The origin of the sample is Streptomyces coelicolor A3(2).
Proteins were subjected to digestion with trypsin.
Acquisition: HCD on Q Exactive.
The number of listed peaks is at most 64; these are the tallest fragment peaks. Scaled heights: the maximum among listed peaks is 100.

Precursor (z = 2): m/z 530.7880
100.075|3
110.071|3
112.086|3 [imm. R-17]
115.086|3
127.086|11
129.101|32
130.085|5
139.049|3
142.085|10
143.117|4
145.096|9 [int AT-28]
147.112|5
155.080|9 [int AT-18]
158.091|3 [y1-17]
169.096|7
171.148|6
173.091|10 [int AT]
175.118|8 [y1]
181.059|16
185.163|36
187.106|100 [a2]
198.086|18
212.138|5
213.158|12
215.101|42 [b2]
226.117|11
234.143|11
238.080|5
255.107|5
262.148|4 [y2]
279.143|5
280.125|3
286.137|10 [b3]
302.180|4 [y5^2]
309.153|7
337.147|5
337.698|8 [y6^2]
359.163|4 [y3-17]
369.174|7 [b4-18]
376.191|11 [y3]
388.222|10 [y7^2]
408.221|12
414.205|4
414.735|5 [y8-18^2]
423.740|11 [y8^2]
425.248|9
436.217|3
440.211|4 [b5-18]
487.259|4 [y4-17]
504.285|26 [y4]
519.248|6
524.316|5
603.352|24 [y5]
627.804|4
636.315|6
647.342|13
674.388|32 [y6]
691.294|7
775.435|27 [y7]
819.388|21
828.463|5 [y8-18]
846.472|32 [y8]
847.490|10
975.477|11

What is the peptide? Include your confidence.
DVATAVKNSR
ID confidence: 99%

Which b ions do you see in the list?
b2 and b3.

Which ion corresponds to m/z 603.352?
The ion at m/z 603.352 is y5, corresponding to the last 5 residues (VKNSR), charge 1+.

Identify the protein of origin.
Small ribosomal subunit protein bS18A (rpsR1, P66470), residues 57 to 66.

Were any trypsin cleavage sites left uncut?
No cut occurred after K7, so the count is 1.